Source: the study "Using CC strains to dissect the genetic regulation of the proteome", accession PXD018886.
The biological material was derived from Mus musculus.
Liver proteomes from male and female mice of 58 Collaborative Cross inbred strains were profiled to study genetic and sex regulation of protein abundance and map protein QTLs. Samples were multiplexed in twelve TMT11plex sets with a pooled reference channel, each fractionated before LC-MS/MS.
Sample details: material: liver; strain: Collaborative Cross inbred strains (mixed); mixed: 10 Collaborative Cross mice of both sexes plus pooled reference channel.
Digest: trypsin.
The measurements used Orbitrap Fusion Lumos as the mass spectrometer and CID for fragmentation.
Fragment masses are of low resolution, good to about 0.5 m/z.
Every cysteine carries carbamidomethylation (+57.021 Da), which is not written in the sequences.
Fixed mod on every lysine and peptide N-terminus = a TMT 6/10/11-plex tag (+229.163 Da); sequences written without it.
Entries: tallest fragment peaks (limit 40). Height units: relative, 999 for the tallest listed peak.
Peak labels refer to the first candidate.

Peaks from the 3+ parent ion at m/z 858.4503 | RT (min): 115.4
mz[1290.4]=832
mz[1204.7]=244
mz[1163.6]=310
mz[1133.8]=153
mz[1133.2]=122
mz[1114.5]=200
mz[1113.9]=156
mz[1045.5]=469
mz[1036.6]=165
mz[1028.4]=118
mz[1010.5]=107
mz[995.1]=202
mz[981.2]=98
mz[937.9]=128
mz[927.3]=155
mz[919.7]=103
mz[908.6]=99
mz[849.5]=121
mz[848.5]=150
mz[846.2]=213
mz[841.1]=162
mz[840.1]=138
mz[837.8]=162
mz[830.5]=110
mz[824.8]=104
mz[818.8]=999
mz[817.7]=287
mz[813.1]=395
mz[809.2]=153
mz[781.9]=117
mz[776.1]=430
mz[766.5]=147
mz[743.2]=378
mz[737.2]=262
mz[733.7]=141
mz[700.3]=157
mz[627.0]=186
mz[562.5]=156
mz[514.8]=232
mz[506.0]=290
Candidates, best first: no peptide assigned
Measured neutral mass: 2572.329 Da